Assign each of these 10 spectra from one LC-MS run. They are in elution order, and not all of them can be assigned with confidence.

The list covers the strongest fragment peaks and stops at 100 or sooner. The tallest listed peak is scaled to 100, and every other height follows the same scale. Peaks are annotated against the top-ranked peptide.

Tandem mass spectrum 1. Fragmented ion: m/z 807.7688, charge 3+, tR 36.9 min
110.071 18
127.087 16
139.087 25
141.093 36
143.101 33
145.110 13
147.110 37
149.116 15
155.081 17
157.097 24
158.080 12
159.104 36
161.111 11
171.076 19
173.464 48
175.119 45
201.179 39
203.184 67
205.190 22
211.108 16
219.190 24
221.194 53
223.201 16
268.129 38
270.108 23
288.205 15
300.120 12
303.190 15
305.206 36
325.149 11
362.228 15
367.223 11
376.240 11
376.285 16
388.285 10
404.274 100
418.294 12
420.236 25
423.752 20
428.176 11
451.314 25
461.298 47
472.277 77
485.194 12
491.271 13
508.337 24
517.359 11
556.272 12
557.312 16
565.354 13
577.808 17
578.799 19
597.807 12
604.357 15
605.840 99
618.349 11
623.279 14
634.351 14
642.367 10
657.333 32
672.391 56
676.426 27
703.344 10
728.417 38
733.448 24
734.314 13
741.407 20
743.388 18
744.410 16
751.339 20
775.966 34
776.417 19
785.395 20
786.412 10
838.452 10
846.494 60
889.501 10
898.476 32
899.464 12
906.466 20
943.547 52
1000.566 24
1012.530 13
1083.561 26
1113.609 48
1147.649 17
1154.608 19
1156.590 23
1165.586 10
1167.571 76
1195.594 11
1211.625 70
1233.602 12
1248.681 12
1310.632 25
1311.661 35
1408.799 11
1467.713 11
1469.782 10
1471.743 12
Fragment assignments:
268.129 internal-GPP(+15.99)
325.149 internal-GPP(+15.99)G
367.223 y(5)²⁺
376.285 a(1)
404.274 b(1)
423.752 y(6)²⁺
451.314 y(1)
461.298 b(2)
472.277 y(7)²⁺
508.337 y(2)
557.312 y(9)²⁺
605.840 y(10)²⁺
634.351 y(11)²⁺
676.426 y(4)
728.417 b(5)
733.448 y(5)
846.494 y(6)
943.547 y(7)
1000.566 y(8)
1083.561 b(9)
1113.609 y(9)
1154.608 b(10)
1211.625 b(11)
Putative IDs: {"(+304.21)-VGPP(+15.99)GPSGNAGPP(+15.99)GPP(+15.99)GPAGK(+304.21)": "moderate"}

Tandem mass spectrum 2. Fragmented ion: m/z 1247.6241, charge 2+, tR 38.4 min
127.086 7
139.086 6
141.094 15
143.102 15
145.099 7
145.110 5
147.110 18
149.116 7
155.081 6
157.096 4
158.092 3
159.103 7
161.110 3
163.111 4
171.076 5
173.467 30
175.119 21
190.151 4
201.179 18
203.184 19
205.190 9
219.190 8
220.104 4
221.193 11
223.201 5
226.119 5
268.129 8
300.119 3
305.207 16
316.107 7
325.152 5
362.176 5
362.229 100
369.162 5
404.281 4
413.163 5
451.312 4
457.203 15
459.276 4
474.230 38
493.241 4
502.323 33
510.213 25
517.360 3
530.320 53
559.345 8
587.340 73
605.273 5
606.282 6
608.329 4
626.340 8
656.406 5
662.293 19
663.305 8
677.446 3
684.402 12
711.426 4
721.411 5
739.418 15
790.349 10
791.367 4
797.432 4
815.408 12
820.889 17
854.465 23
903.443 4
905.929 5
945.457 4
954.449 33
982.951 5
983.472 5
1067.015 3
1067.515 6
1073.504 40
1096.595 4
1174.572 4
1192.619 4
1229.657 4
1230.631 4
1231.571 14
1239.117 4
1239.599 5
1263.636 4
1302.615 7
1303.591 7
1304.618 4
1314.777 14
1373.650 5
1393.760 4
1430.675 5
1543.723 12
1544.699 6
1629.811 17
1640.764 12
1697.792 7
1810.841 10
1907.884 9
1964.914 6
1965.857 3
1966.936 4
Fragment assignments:
127.086 internal-GP-CO
155.081 internal-GP
158.092 y(1)-NH3
171.076 internal-P(+15.99)G
175.119 y(1)
226.119 internal-PAG
268.129 internal-GPP(+15.99)
300.119 internal-P(+15.99)GE
325.152 internal-GPP(+15.99)G
362.229 b(1)
457.203 y(4)-NH3
474.230 y(4)
493.241 internal-PAGPP(+15.99)G
502.323 a(3)
530.320 b(3)
587.340 b(4)
605.273 y(5)
656.406 a(5)
662.293 y(6)
684.402 b(5)
790.349 y(7)
797.432 b(6)
820.889 y(17)²⁺
854.465 b(7)
903.443 y(8)
905.929 y(19)²⁺
945.457 y(20)-H2O²⁺
954.449 y(20)²⁺
982.951 y(21)²⁺
1067.015 y(23)²⁺
1067.515 y(23)²⁺+i
1073.504 y(10)
1174.572 y(11)
1192.619 b(11)
1231.571 y(12)
1239.117 precursor-NH3²⁺
1302.615 y(13)
1373.650 y(14)
1430.675 y(15)
1543.723 y(16)
1640.764 y(17)
1697.792 y(18)
1810.841 y(19)
1907.884 y(20)
1964.914 y(21)
Putative IDs: {"(+304.21)-GPAGPP(+15.99)GPP(+15.99)GAAGTP(+15.99)GLQGMP(+15.99)GER": "low"}

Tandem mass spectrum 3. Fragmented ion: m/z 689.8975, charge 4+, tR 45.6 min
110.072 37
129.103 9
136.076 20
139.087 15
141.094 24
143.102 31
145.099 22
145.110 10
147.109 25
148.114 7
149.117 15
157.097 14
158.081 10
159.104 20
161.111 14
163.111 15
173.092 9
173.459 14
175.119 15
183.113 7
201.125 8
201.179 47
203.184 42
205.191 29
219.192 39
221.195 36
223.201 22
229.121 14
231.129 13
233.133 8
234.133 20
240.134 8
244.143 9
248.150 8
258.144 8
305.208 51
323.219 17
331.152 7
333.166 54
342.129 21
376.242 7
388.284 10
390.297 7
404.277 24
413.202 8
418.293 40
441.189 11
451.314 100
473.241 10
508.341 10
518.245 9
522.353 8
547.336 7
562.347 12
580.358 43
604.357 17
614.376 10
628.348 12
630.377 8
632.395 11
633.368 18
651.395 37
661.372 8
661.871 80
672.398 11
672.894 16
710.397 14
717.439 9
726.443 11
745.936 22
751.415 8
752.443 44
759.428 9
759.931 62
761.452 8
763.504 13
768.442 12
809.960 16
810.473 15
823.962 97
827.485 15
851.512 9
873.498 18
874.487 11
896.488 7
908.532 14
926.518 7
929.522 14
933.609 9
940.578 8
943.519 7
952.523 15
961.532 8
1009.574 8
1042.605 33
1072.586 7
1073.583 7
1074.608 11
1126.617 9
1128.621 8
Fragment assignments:
240.134 internal-VTG-H2O
258.144 internal-VTG
404.277 b(1)
451.314 y(1)
562.347 y(2)-H2O
580.358 y(2)
614.376 b(3)-H2O
632.395 b(3)
633.368 b(9)²⁺
651.395 y(3)
661.871 b(10)²⁺
710.397 b(11)²⁺
751.415 b(12)-NH3²⁺
752.443 y(4)
759.931 b(12)²⁺
809.960 y(13)²⁺
823.962 b(13)²⁺
851.512 y(5)
873.498 b(14)²⁺
908.532 y(6)
926.518 y(16)-H2O²⁺
943.519 b(16)-H2O²⁺
952.523 b(16)²⁺
1009.574 y(7)
Putative IDs: {"(+304.21)-VLDRPGPPEGPVQVTGVTAEK(+304.21) picked at isotope +2": "very high"}

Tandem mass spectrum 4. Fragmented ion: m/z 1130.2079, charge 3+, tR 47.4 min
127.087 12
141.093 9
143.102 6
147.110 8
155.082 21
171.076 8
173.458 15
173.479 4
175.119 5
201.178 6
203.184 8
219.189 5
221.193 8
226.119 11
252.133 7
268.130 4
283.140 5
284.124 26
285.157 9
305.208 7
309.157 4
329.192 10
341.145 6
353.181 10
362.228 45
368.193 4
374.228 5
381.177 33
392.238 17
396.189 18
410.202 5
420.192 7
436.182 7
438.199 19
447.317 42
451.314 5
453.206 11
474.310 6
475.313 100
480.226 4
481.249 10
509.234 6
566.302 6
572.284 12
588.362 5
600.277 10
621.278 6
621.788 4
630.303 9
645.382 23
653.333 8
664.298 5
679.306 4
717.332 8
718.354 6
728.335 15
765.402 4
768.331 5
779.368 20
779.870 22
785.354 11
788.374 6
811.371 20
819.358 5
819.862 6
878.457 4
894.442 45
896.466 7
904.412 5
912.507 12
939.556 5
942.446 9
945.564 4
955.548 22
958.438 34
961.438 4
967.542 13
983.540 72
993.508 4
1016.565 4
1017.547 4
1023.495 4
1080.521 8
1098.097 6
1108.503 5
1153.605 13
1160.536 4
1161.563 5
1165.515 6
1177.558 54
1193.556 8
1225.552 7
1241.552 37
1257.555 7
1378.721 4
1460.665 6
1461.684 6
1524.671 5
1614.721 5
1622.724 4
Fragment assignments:
175.119 y(1)
252.133 internal-GPP
268.130 internal-P(+15.99)GP
283.140 internal-GPQ
284.124 internal-PGE
309.157 internal-GPPG
329.192 y(3)
341.145 internal-GEPG
362.228 b(1)
381.177 internal-P(+15.99)GPP(+15.99)
396.189 internal-P(+15.99)GPQ
438.199 internal-P(+15.99)GPP(+15.99)G
447.317 a(2)
453.206 internal-P(+15.99)GPQG
475.313 b(2)
509.234 internal-P(+15.99)GPP(+15.99)GA
566.302 y(6)-CH4SO
588.362 b(3)
600.277 internal-P(+15.99)GPQGF
621.278 y(13)²⁺
630.303 y(6)
645.382 b(4)
653.333 y(7)-CH4SO
717.332 y(7)
779.368 y(17)-CH4SO²⁺
779.870 y(17)-CH4SO²⁺+i
788.374 y(8)
811.371 y(17)²⁺
894.442 y(10)-CH4SO
912.507 b(7)
955.548 a(8)
958.438 y(10)
983.540 b(8)
1153.605 b(10)
1177.558 y(13)-CH4SO
1241.552 y(13)
1378.721 b(12)
1460.665 y(16)-CH4SO
1524.671 y(16)
Putative IDs: {"(+304.21)-GLP(+15.99)GPP(+15.99)GAP(+15.99)GPQGFQGPPGEPGEP(+15.99)GASGPM(+15.99)GPR": "moderate"}

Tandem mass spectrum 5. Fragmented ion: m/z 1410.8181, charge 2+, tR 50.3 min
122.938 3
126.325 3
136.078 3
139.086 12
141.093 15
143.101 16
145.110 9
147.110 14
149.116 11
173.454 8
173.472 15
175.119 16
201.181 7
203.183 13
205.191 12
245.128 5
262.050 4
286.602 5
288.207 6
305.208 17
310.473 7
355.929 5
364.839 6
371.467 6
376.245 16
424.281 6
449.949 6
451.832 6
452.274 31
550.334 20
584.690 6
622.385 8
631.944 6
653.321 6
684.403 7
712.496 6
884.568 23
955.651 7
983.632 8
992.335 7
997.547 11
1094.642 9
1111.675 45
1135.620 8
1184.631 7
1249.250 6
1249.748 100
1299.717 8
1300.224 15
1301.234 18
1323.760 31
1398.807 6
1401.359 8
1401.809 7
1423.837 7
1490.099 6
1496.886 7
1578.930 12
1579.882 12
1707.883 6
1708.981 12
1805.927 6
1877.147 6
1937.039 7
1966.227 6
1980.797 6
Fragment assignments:
136.078 imm(Y)
175.119 y(1)
288.207 y(2)
424.281 a(1)
452.274 b(1)
550.334 y(4)
884.568 b(2)
955.651 a(3)
983.632 b(3)
1094.642 y(6)-NH3
1111.675 y(6)
1323.760 y(8)
1401.809 precursor-NH3²⁺
1496.886 b(8)
1578.930 y(11)
1708.981 b(10)
Putative IDs: {"(+304.21)-FK(+304.21)VEEGVVPDK(+304.21)EYVLR picked at isotope +1": "very high"}

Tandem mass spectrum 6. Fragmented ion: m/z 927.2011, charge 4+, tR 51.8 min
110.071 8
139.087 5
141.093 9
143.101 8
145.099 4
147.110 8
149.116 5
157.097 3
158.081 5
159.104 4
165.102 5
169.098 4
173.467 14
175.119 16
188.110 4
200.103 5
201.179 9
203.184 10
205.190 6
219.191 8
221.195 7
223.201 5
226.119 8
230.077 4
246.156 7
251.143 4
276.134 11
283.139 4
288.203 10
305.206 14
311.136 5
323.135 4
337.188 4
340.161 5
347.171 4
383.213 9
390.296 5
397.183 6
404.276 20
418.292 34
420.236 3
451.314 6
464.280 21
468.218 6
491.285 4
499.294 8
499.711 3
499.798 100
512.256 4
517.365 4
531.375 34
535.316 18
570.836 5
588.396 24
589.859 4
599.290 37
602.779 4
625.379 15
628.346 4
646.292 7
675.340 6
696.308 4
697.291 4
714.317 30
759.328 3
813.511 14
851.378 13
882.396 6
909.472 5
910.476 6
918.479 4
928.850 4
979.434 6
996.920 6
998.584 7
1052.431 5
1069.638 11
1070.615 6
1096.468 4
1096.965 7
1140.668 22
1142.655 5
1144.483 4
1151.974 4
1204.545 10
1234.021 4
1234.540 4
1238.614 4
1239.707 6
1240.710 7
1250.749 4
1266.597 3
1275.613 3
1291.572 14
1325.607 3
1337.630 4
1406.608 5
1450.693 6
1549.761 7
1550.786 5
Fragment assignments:
110.071 imm(H)
175.119 y(1)
200.103 internal-QA
226.119 internal-PQ
230.077 internal-ND
246.156 y(2)
276.134 internal-FQ
283.139 internal-GPQ
340.161 internal-PQN
347.171 internal-FQA
383.213 y(3)
390.296 a(1)
397.183 internal-GPQN
418.292 b(1)
512.256 y(4)
531.375 b(2)
588.396 b(3)
599.290 y(5)
602.779 y(10)²⁺
646.292 y(11)²⁺
696.308 y(6)-H2O
697.291 y(6)-NH3
714.317 y(6)
759.328 y(13)-NH3²⁺
813.511 b(5)
851.378 y(7)
882.396 y(16)²⁺
979.434 y(8)
996.920 y(18)²⁺
998.584 b(7)
1052.431 y(19)-NH3²⁺
1069.638 b(8)
1096.468 y(20)²⁺
1096.965 y(20)²⁺+i
1140.668 b(9)
1151.974 y(21)-NH3²⁺
1204.545 y(10)
1234.021 y(22)²⁺
1291.572 y(11)
1406.608 y(12)
Putative IDs: {"(+304.21)-LLGPQNAAAVFQAQNDSAAQDSPQQHN(+0.98)SEHAR": "very high"}

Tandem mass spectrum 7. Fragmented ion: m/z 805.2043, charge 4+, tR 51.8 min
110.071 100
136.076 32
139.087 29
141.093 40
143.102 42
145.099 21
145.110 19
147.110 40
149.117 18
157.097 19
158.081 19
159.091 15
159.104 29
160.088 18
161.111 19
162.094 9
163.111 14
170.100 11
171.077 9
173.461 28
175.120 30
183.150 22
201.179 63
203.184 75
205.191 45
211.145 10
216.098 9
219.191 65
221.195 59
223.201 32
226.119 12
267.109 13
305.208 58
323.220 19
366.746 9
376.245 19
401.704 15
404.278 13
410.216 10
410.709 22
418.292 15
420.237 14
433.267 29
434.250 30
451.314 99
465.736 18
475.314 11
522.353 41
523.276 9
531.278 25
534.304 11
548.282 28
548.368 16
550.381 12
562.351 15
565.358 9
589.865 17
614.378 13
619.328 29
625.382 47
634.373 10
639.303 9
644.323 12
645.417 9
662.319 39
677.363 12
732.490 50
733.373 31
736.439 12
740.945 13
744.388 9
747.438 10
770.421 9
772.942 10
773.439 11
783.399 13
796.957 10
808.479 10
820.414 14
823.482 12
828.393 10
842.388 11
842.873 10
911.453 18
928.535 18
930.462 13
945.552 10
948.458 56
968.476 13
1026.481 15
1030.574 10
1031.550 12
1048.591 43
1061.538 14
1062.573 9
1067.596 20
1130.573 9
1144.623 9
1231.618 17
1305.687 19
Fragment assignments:
305.208 cleaved tag
433.267 b(1)
451.314 y(1)
550.381 y(2)
619.328 b(3)
733.373 b(4)
736.439 y(4)
740.945 y(8)²⁺
796.957 y(9)-NH3²⁺
808.479 internal-FVEK(+304.21)
820.414 b(5)
823.482 y(5)
928.535 y(11)²⁺
930.462 b(6)-H2O
948.458 b(6)
1030.574 y(7)-H2O
1031.550 y(7)-NH3
1048.591 y(7)
1061.538 b(7)
1130.573 b(8)-H2O
1231.618 b(9)-H2O
Putative IDs: {"(+304.21)-QN(+0.98)ANSQLSTLFVEK(+304.21)PQSGEVK(+304.21)": "moderate", "(+304.21)-Q(+0.98)NANSQLSTLFVEK(+304.21)PQSGEVK(+304.21)": "very low", "(+304.21)-QNAN(+0.98)SQLSTLFVEK(+304.21)PQSGEVK(+304.21)": "very low"}
The fragments leave the site open.

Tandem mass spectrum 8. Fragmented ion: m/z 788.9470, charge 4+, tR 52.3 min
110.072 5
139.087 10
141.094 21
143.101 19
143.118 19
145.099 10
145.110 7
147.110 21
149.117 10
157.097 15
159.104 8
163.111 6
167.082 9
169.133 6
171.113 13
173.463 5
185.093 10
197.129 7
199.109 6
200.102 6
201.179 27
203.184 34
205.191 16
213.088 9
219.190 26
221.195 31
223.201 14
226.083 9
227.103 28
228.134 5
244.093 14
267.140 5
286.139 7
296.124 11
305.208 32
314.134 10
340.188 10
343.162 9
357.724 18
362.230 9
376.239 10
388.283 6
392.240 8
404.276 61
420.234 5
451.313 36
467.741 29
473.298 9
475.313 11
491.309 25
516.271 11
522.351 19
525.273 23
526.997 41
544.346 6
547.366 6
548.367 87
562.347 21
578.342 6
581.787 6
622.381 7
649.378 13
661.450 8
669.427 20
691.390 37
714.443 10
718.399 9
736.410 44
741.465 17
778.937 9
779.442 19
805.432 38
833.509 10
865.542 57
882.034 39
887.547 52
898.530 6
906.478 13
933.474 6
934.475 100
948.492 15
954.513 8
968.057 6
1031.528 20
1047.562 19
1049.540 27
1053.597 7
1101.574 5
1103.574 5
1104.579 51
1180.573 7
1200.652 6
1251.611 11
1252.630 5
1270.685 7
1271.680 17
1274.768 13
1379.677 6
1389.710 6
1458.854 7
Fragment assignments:
228.134 internal-GIG
286.139 internal-IGD
343.162 internal-GIGD
376.239 y(4)-NH3²⁺
404.276 b(1)
451.313 y(1)
473.298 b(2)-H2O
491.309 b(2)
522.351 y(2)
526.997 y(9)³⁺
562.347 b(3)
669.427 y(3)
691.390 b(4)
714.443 internal-PPSK(+304.21)
741.465 y(8)²⁺
805.432 b(5)
833.509 y(10)²⁺
865.542 y(5)
882.034 y(11)²⁺
898.530 internal-PSPPSK(+304.21)
906.478 a(6)
934.475 b(6)
968.057 y(13)²⁺
1047.562 b(7)
1104.579 b(8)
1389.710 b(11)
Putative IDs: {"(+304.21)-VSAENEIGIGDPSPPSK(+304.21)PVFAK(+304.21) picked at isotope +1": "very high"}

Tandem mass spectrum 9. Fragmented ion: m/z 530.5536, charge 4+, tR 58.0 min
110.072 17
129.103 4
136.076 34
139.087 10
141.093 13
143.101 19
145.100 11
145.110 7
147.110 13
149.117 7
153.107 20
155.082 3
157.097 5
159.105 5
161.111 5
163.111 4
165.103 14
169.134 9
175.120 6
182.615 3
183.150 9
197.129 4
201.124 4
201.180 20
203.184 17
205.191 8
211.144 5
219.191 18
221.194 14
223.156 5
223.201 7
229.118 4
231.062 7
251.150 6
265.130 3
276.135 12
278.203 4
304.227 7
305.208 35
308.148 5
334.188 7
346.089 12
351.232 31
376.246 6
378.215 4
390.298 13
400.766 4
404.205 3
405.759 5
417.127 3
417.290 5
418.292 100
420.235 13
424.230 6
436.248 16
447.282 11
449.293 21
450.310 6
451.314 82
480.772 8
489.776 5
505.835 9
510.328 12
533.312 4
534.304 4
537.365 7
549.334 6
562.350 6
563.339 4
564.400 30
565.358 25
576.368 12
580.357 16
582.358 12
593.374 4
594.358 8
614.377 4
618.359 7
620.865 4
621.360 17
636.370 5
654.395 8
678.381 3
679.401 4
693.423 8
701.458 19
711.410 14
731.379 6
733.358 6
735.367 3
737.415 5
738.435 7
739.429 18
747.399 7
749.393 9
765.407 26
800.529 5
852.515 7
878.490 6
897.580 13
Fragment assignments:
110.072 imm(H)
334.188 internal-PVH
346.089 internal-DN(+0.98)D
351.232 y(3)²⁺
390.298 a(1)
400.766 y(4)²⁺
417.127 internal-ADN(+0.98)D
418.292 b(1)
449.293 y(5)²⁺
451.314 y(1)
505.835 y(6)²⁺
537.365 a(2)
563.339 y(7)²⁺
564.400 y(2)
565.358 b(2)
620.865 y(8)²⁺
678.381 y(9)²⁺
693.423 b(3)
701.458 y(3)
800.529 y(4)
897.580 y(5)
Putative IDs: {"(+304.21)-IFQADN(+0.98)DLPVHLK(+304.21)": "high"}

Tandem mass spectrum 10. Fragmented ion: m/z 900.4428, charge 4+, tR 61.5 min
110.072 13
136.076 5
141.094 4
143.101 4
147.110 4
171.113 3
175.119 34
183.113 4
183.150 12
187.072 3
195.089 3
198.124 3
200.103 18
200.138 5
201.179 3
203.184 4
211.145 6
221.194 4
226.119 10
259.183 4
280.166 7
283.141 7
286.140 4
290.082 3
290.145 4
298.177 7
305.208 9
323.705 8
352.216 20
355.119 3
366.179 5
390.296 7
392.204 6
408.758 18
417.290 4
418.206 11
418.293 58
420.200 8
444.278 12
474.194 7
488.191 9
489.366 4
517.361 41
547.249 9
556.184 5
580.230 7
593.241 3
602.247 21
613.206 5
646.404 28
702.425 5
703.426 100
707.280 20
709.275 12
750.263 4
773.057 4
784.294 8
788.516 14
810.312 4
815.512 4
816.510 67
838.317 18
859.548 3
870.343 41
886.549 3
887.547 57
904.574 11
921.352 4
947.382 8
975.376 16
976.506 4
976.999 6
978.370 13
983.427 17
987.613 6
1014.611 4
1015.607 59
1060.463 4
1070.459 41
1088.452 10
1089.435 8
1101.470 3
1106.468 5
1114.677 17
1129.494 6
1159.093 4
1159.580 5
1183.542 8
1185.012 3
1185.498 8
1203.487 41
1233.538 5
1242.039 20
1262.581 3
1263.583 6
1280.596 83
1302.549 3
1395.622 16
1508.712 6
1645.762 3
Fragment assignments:
110.072 imm(H)
136.076 imm(Y)
171.113 internal-GL
175.119 y(1)
183.150 internal-PL-CO
187.072 internal-EG
195.089 internal-GH
198.124 internal-PQ-CO
200.103 internal-AQ
211.145 internal-PL
226.119 internal-PQ
280.166 internal-PLS-H2O
283.141 internal-PQG
286.140 internal-VEG
290.082 internal-C(+57.02)E
290.145 y(2)
298.177 internal-PLS
355.119 internal-GHC(+57.02)
366.179 internal-HLD
390.296 a(1)
418.206 y(3)
418.293 b(1)
420.200 internal-PQGH
489.366 a(2)
517.361 b(2)
547.249 y(4)
556.184 internal-HC(+57.02)EE
580.230 internal-PQGHC(+57.02)
646.404 b(3)
703.426 b(4)
707.280 y(5)
709.275 internal-PQGHC(+57.02)E
773.057 b(18)³⁺
788.516 a(5)
816.510 b(5)
870.343 y(6)
887.547 b(6)
976.506 b(15)²⁺
983.427 y(7)
987.613 a(7)
1015.607 b(7)
1070.459 y(8)
1114.677 b(8)
1129.494 y(18)²⁺
1159.093 b(18)²⁺
1183.542 y(9)
1185.012 y(19)-NH3²⁺
1233.538 y(20)-NH3²⁺
1242.039 y(20)²⁺
1262.581 y(10)-H2O
1263.583 y(10)-NH3
1280.596 y(10)
1395.622 y(11)
1508.712 y(12)
1645.762 y(13)
Putative IDs: {"(+304.21)-LVEGLAQVPQGHC(+57.02)EEHLDPLSIYC(+57.02)EQDR picked at isotope +2": "very high"}

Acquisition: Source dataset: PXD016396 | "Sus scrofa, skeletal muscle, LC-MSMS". Derived from Sus scrofa domesticus. Weaned piglets were fed a control diet (1.31% lysine), a lysine-deficient diet (0.83%), or a lysine-deficient diet followed by rescue with the control level, to test whether satellite cells and the mTORC1 pathway mediate lysine-driven muscle growth. Longissimus dorsi muscle from day 28 was analysed by 8-plex iTRAQ proteomics, with the three diet groups multiplexed in each run. Sample conditions: run type: fraction series; strain: Duroc x Landrace x Large White crossbred; material: longissimus dorsi skeletal muscle; multiplexed diets: control (1.31% lysine), lysine deficiency (0.83% lysine), lysine rescue, pooled reference; fraction: 14. Digestion protease: trypsin. The instrument was Orbitrap Fusion, and the fragmentation method was HCD.